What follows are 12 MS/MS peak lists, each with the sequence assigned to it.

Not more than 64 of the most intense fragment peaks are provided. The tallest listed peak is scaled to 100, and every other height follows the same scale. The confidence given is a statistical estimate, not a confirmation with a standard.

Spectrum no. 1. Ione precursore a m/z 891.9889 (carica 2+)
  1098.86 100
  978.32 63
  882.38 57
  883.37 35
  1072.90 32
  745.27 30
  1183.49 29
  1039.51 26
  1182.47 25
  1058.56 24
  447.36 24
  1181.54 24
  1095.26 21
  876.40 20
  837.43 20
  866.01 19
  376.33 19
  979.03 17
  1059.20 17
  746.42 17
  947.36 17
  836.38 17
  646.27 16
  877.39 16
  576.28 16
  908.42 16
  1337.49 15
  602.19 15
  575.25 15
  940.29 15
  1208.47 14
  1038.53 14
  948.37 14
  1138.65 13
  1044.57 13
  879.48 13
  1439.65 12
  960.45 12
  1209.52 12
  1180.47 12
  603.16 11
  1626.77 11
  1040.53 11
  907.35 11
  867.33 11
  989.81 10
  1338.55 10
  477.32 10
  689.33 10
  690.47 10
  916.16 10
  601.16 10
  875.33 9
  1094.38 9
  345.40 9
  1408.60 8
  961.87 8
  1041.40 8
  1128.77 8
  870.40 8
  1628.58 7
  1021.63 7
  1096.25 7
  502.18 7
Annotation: [(376.33, "y1 +K[+229.1629]"), (447.36, "y2 +A"), (576.28, "y3 +E"), (689.33, "y4 +L"), (836.38, "y5 +F"), (907.35, "y6 +A"), (1038.53, "y7 +M"), (1208.47, "y9 +AV"), (1337.49, "y10 +E"), (575.25, "b3 +[+229.1629]-DTE"), (646.27, "b4 +A"), (745.27, "b5 +V"), (876.40, "b6 +M"), (947.36, "b7 +A"), (1094.38, "b8 +F"), (1021.63, "y7-NH3"), (746.42, "b5 13C"), (1209.52, "y9 13C"), (1338.55, "y10 13C")]
Putative peptide: [+229.1629]-DTEAVMAFLEAK[+229.1629] (prob. 99%)
Modifications: a TMT 6/10/11-plex tag on the N-terminus and a TMT 6/10/11-plex tag on K12
Share of listed intensity explained: 26%
From protein: Centrosomal protein of 170 kDa (Cep170, Q6A065)
Position in protein: 887-898
Species: Mus musculus
Neutral mass: 1781.963 Da
Stretches of unproven order: D1-T2

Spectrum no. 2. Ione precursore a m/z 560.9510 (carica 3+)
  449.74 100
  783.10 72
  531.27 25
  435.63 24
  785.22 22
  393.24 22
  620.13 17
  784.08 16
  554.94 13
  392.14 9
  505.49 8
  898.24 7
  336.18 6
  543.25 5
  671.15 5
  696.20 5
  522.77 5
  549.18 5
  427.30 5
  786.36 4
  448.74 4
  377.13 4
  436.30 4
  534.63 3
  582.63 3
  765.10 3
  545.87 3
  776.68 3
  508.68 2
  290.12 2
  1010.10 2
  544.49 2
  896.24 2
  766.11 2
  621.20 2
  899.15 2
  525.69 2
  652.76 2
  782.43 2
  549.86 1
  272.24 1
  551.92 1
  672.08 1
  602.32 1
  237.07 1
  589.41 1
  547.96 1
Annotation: [(290.12, "y2 +DR"), (377.13, "y3 +S"), (620.13, "y5 +DQ"), (783.10, "y6 +Y"), (392.14, "y6++"), (896.24, "y7 +I"), (448.74, "y7++"), (1010.10, "y8 +N"), (505.49, "y8++"), (543.25, "b3 +[+229.1629]-EAL"), (671.15, "b4 +Q"), (785.22, "b5 +N"), (393.24, "b5++"), (898.24, "b6 +I"), (449.74, "b6++"), (531.27, "b7++ +Y"), (696.20, "b10++ +DQS"), (554.94, "p-H2O+++"), (621.20, "y5 13C"), (672.08, "b4 13C"), (784.08, "y6 13C"), (786.36, "b5 13C"), (899.15, "b6 13C")]
Putative peptide: [+229.1629]-EALQNIYDQSDR (prob. 99%)
Modifications: a TMT 6/10/11-plex tag on the N-terminus
Share of listed intensity explained: 81%
From protein: Dihydropyrimidinase-related protein 2 (Dpysl2, A0AAQ4VMY7)
Position in protein: 106-117
Species: Mus musculus
Neutral mass: 1679.831 Da
Stretches of unproven order: E1-L3, D8-Q9, D11-R12

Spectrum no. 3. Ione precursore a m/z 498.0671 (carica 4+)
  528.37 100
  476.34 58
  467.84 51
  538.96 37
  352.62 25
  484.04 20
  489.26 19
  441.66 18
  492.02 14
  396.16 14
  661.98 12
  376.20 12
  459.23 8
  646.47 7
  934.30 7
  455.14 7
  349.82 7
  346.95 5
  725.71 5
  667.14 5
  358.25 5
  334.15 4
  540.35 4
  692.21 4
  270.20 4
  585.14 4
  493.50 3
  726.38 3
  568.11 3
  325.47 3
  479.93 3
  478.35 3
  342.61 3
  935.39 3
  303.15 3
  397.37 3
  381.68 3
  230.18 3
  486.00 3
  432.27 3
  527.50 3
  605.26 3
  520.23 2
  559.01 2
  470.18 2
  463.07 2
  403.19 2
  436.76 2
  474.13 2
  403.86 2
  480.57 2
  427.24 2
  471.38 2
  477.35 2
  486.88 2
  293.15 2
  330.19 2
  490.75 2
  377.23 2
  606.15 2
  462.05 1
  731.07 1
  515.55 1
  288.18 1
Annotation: [(376.20, "y1 +K[+229.1629]"), (538.96, "y2 +Y"), (667.14, "y3 +Q"), (934.30, "y6 +PGL"), (467.84, "y6++"), (646.47, "y7++ +K[+229.1629]"), (585.14, "b3 +[+229.1629]-LNQ"), (528.37, "b5++ +LK[+229.1629]"), (605.26, "b7++ +PG"), (661.98, "b8++ +L"), (725.71, "b9++ +Q"), (377.23, "y1 13C"), (935.39, "y6 13C")]
Putative peptide: [+229.1629]-LNQLK[+229.1629]PGLQYK[+229.1629] (prob. 99%)
Modifications: a TMT 6/10/11-plex tag on the N-terminus, a TMT 6/10/11-plex tag on K5 and a TMT 6/10/11-plex tag on K11
Share of listed intensity explained: 46%
From protein: Interleukin enhancer-binding factor 3 (Ilf3, Q9Z1X4)
Position in protein: 409-419
Species: Mus musculus
Neutral mass: 1988.239 Da
Stretches of unproven order: L1-Q3, P6-G7

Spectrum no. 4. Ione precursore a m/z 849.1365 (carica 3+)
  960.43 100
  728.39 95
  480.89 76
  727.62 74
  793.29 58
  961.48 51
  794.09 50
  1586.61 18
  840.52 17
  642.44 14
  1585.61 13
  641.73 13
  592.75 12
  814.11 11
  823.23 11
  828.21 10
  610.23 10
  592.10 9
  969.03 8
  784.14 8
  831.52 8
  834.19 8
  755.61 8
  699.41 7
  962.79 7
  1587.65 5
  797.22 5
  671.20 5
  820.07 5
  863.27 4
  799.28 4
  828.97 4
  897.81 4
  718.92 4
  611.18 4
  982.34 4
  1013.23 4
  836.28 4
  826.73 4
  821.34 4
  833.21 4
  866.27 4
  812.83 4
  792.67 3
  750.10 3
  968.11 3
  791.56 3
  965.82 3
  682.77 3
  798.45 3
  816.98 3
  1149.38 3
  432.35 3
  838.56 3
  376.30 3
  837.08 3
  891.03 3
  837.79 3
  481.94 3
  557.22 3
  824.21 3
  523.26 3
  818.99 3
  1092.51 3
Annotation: [(376.30, "y1 +K[+229.1629]"), (523.26, "y2 +F"), (610.23, "y3 +S"), (863.27, "y6 +PGV"), (432.35, "y6++"), (960.43, "y7 +P"), (480.89, "y7++"), (557.22, "b3 +[+229.1629]-ITI"), (671.20, "b4 +N"), (641.73, "b10++"), (699.41, "b11++ +D"), (728.39, "b12++ +G"), (1585.61, "b13 +M"), (793.29, "b13++"), (718.92, "b12-H2O++"), (784.14, "b13-H2O++"), (592.10, "y3-H2O or b9++"), (611.18, "y3 13C"), (961.48, "y7 13C")]
Putative peptide: [+229.1629]-ITINPGC[+57.0215]VVVDGMPPGVSFK[+229.1629] (prob. 90%)
Modifications: a TMT 6/10/11-plex tag on the N-terminus, carbamidomethylation on C7 and a TMT 6/10/11-plex tag on K20
Share of listed intensity explained: 56%
From protein: General transcription factor II-I (Gtf2i, Q9ESZ8)
Position in protein: 897-916
Species: Mus musculus
Neutral mass: 2544.388 Da
Stretches of unproven order: I1-I3, P5-V10, P15-V17

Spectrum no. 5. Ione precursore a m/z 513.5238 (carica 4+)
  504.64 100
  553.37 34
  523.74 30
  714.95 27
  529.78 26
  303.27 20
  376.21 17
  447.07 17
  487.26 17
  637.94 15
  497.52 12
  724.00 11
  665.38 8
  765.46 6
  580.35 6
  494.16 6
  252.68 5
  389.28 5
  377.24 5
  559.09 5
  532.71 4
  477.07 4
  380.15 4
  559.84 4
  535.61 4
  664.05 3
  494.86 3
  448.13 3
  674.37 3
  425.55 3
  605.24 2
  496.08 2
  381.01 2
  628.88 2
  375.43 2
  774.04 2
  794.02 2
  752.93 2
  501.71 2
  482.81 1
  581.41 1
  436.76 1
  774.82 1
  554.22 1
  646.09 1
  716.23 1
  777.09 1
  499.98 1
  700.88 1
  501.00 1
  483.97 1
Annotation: [(376.21, "y1 +K[+229.1629]"), (447.07, "y2 +A"), (504.64, "y3 +G"), (252.68, "y3++"), (605.24, "y4 +T"), (303.27, "y4++"), (494.16, "y8++"), (529.78, "y9++ +A"), (580.35, "y10++ +T"), (637.94, "y11++ +D"), (497.52, "b7++"), (532.71, "b8++ +A"), (674.37, "b11++ +DPA"), (724.00, "b12++ +V"), (487.26, "y3-NH3"), (523.74, "b8-H2O++"), (665.38, "b11-H2O++"), (714.95, "b12-H2O++"), (765.46, "b13-H2O++"), (377.24, "y1 13C")]
Putative peptide: [+229.1629]-MSESLDTADPAVTGAK[+229.1629] (prob. 99%)
Modifications: a TMT 6/10/11-plex tag on the N-terminus and a TMT 6/10/11-plex tag on K16
Share of listed intensity explained: 77%
From protein: Ras-related protein Rab-3A (Rab3a, P63011)
Position in protein: 187-202
Species: Mus musculus
Neutral mass: 2050.066 Da
Stretches of unproven order: M1-L5, D9-A11

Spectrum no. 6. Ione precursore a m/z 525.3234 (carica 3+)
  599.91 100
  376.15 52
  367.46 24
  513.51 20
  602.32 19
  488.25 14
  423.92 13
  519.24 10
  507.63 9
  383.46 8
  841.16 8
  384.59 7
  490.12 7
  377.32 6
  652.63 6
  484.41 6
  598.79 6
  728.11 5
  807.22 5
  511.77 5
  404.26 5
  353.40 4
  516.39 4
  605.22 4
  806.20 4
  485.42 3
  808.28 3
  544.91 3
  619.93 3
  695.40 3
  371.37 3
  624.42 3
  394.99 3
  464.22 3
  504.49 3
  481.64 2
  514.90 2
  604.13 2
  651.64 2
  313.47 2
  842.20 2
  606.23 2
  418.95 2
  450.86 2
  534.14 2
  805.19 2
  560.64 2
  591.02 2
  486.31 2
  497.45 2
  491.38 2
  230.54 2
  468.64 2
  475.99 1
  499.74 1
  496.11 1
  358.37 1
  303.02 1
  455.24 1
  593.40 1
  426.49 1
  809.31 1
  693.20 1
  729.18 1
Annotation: [(376.15, "y1 +K[+229.1629]"), (367.46, "y2++ +K[+229.1629]"), (423.92, "y3++ +L"), (488.25, "y4++ +E"), (544.91, "y5++ +L"), (602.32, "y6++ +D"), (695.40, "y8++ +SV"), (728.11, "b7"), (841.16, "b8 +L"), (599.91, "b9++ +K[+229.1629]"), (519.24, "p-H2O+++"), (377.32, "y1 13C"), (729.18, "b7 13C"), (842.20, "b8 13C")]
Putative peptide: [+42.0106]-AASVDLELK[+229.1629]K[+229.1629] (prob. 99%)
Modifications: acetylation on the N-terminus, a TMT 6/10/11-plex tag on K9 and a TMT 6/10/11-plex tag on K10
Share of listed intensity explained: 61%
From protein: Prefoldin subunit 1 (Pfdn1, Q9CWM4)
Position in protein: 2-11
Species: Mus musculus
Neutral mass: 1572.948 Da
Stretches of unproven order: A1-A2, S3-V4

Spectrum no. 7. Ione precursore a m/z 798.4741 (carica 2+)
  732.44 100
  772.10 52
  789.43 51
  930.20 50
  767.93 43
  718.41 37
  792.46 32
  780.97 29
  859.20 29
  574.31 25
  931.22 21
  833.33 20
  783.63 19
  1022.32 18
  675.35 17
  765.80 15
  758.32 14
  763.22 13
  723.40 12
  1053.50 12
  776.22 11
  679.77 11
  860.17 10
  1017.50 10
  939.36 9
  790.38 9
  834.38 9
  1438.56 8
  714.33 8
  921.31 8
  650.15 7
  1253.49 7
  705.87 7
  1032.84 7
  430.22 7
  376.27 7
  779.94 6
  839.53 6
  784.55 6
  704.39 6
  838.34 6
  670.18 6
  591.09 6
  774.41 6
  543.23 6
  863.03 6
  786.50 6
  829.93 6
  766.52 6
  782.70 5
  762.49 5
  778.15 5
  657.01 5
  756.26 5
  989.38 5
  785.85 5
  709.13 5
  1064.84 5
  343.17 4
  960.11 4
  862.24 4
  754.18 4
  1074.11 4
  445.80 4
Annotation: [(376.27, "y1 +K[+229.1629]"), (574.31, "y3 +PT"), (675.35, "y4 +T"), (838.34, "y5 +Y"), (939.36, "y6 +T"), (1053.50, "y7 +N"), (1253.49, "y9 +SL"), (343.17, "b1 +[+229.1629]-I"), (430.22, "b2 +S"), (543.23, "b3 +L"), (758.32, "b5 +NT"), (789.43, "p-H2O++")]
Putative peptide: [+229.1629]-ISLNTYTPTK[+229.1629] (prob. 99%)
Modifications: a TMT 6/10/11-plex tag on the N-terminus and a TMT 6/10/11-plex tag on K10
Share of listed intensity explained: 19%
From protein: Inositol hexakisphosphate and diphosphoinositol-pentakisphosphate kinase 2 (Ppip5k2, Q6ZQB6)
Position in protein: 1065-1074
Species: Mus musculus
Neutral mass: 1594.934 Da
Stretches of unproven order: P8-T9

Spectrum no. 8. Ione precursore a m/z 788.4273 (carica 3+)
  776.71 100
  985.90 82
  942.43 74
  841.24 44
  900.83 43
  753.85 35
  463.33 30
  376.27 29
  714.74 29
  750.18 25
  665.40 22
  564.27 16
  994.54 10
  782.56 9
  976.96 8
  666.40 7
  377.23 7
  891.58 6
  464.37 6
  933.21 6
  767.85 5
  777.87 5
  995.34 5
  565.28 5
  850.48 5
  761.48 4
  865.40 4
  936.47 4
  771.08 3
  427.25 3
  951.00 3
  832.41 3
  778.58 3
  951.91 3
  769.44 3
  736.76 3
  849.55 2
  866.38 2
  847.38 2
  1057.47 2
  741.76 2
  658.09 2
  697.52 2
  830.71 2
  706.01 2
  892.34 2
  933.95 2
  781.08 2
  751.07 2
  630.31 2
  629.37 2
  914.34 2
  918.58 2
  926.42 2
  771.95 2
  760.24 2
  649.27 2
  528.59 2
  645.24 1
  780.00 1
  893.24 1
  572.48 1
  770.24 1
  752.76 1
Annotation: [(376.27, "y1 +K[+229.1629]"), (463.33, "y2 +S"), (564.27, "y3 +T"), (665.40, "y4 +T"), (778.58, "y5 +L"), (936.47, "y7 +AS"), (767.85, "y13++"), (849.55, "y14++ +Y"), (714.74, "b10++"), (750.18, "b11++ +A"), (900.83, "b14++ +SLT"), (951.00, "b15++ +T"), (994.54, "b16++ +S"), (761.48, "y5-NH3"), (841.24, "b13-H2O++ or y14-NH3++"), (782.56, "p-H2O+++"), (377.23, "y1 13C"), (464.37, "y2 13C"), (565.28, "y3 13C")]
Putative peptide: [+229.1629]-LYC[+57.0215]YNLSGNLASLTTSK[+229.1629] (prob. 99%)
Modifications: a TMT 6/10/11-plex tag on the N-terminus, carbamidomethylation on C3 and a TMT 6/10/11-plex tag on K17
Share of listed intensity explained: 42%
From protein: Attractin-like protein 1 (Atrnl1, Q6A051)
Position in protein: 773-789
Species: Mus musculus
Neutral mass: 2362.260 Da
Stretches of unproven order: L1-C3, N5-L10

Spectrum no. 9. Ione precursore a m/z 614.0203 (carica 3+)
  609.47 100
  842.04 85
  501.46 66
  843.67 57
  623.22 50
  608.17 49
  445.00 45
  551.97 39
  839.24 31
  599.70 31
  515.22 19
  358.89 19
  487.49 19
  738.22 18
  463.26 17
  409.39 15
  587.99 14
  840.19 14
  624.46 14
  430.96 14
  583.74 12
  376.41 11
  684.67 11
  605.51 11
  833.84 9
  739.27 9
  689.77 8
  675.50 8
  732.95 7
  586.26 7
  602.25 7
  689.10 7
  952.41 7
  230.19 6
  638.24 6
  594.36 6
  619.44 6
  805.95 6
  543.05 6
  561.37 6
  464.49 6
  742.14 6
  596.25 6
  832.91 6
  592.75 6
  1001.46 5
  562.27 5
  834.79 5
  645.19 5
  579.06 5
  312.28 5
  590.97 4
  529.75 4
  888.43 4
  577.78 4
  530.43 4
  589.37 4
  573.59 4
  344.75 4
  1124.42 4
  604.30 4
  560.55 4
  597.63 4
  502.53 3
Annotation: [(376.41, "y1 +K[+229.1629]"), (463.26, "y2 +S"), (623.22, "y3 +C[+57.0215]"), (738.22, "y4 +D"), (839.24, "y5 +T"), (952.41, "y6 +I"), (1124.42, "y8 +TA"), (358.89, "b2++ +[+229.1629]-K[+229.1629]E"), (409.39, "b3++ +T"), (888.43, "b4 +A"), (445.00, "b4++"), (1001.46, "b5 +I"), (501.46, "b5++"), (551.97, "b6++ +T"), (609.47, "b7++ +D"), (732.95, "b9++ +C[+57.0215]S"), (608.17, "p-H2O+++"), (739.27, "y4 13C"), (840.19, "y5 13C")]
Putative peptide: [+229.1629]-K[+229.1629]ETAITDC[+57.0215]SK[+229.1629] (prob. 99%)
Modifications: a TMT 6/10/11-plex tag on the N-terminus, a TMT 6/10/11-plex tag on K1, carbamidomethylation on C8 and a TMT 6/10/11-plex tag on K10
Share of listed intensity explained: 52%
From protein: Tetratricopeptide repeat protein 1 (Ttc1, Q91Z38)
Position in protein: 171-180
Species: Mus musculus
Neutral mass: 1839.039 Da
Stretches of unproven order: K1-E2

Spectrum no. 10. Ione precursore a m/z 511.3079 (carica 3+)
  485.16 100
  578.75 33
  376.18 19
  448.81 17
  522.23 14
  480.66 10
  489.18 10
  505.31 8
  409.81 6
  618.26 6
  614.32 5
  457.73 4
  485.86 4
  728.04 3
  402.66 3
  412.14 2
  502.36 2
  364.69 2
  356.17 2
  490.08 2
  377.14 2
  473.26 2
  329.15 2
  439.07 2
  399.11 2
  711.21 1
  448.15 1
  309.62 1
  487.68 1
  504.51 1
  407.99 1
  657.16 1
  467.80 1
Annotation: [(376.18, "y1 +K[+229.1629]"), (489.18, "y2 +L"), (618.26, "y3 +E"), (402.66, "y5++ +SV"), (364.69, "b5++"), (457.73, "b7++ +SV"), (522.23, "b8++ +E"), (578.75, "b9++ +L"), (412.14, "b2-H2O"), (448.81, "b7-H2O++"), (505.31, "p-H2O+++"), (377.14, "y1 13C"), (490.08, "y2 13C")]
Putative peptide: [+229.1629]-EANAISVELK[+229.1629] (prob. 85%)
Modifications: a TMT 6/10/11-plex tag on the N-terminus and a TMT 6/10/11-plex tag on K10
Share of listed intensity explained: 45%
Neutral mass: 1530.902 Da
Stretches of unproven order: E1-I5, S6-V7

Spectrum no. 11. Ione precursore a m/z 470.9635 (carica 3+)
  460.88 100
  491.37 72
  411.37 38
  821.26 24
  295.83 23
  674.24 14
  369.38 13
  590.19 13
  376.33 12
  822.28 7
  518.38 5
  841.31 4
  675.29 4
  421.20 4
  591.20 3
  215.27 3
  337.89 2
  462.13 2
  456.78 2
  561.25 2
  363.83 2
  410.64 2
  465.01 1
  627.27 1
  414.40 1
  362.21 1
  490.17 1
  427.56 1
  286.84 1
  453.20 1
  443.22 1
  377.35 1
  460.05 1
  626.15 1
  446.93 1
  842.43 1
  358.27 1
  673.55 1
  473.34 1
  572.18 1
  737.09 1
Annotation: [(376.33, "y1 +K[+229.1629]"), (491.37, "y2 +D"), (590.19, "y3 +V"), (295.83, "y3++"), (369.38, "y4++ +F"), (674.24, "b4"), (337.89, "b4++"), (821.26, "b5 +F"), (411.37, "b5++"), (460.88, "b6++ +V"), (518.38, "b7++ +D"), (377.35, "y1 13C"), (591.20, "y3 13C"), (675.29, "b4 13C"), (822.28, "b5 13C")]
Putative peptide: [+229.1629]-AIFLFVDK[+229.1629] (prob. 99%)
Modifications: a TMT 6/10/11-plex tag on the N-terminus and a TMT 6/10/11-plex tag on K8
Share of listed intensity explained: 89%
From protein: Gamma-aminobutyric acid receptor-associated protein-like 2 (Gabarapl2, P60521)
Position in protein: 75-82
Species: Mus musculus
Neutral mass: 1409.869 Da
Stretches of unproven order: A1-L4

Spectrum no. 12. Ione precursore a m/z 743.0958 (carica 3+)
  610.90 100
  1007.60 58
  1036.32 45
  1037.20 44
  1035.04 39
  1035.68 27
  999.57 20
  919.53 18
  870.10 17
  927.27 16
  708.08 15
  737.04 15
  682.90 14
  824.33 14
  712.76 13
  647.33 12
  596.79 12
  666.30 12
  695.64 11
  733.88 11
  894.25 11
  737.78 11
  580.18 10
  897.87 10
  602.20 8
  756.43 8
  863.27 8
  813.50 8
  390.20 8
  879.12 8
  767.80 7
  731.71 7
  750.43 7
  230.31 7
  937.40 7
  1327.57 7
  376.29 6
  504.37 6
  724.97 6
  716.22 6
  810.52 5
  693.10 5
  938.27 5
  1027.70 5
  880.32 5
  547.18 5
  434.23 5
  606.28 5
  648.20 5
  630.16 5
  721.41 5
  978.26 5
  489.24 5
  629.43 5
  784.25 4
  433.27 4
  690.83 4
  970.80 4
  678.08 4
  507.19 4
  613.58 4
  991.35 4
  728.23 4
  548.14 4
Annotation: [(376.29, "y1 +K[+229.1629]"), (433.27, "y2 +G"), (580.18, "y3 +F"), (750.43, "y5 +GL"), (1007.60, "y7 +PC[+57.0215]"), (504.37, "y7++"), (682.90, "y8++ +K[+229.1629]"), (756.43, "y9++ +F"), (813.50, "y10++ +N"), (870.10, "y11++ +L"), (919.53, "y12++ +V"), (390.20, "b1 +[+229.1629]-C[+57.0215]"), (489.24, "b2 +V"), (602.20, "b3 +L"), (716.22, "b4 +N"), (863.27, "b5 +F"), (610.90, "b6++ +K[+229.1629]"), (767.80, "b9++ +PC[+57.0215]G"), (824.33, "b10++ +L"), (897.87, "b11++ +F"), (737.04, "p-H2O+++")]
Putative peptide: [+229.1629]-C[+57.0215]VLNFK[+229.1629]PC[+57.0215]GLFGK[+229.1629] (prob. 99%)
Modifications: a TMT 6/10/11-plex tag on the N-terminus, carbamidomethylation on C1, a TMT 6/10/11-plex tag on K6, carbamidomethylation on C8 and a TMT 6/10/11-plex tag on K13
Share of listed intensity explained: 43%
From protein: Oxysterol-binding protein-related protein 1 (Osbpl1a, Q91XL9)
Position in protein: 739-751
Species: Mus musculus
Neutral mass: 2226.266 Da
Stretches of unproven order: P7-C8

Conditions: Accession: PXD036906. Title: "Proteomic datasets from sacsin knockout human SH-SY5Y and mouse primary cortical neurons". The biological source of the sample is Mus musculus. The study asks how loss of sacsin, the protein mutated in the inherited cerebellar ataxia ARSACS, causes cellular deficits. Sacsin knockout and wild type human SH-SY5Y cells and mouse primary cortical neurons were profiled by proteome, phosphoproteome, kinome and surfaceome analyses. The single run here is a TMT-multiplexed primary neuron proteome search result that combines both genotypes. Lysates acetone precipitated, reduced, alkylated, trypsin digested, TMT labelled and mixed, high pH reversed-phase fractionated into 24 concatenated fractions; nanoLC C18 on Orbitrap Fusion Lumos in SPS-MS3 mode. Digestion of the proteins employed trypsin. Fragmentation was done with CID. The fragment scans are low resolution (about ±0.5 m/z).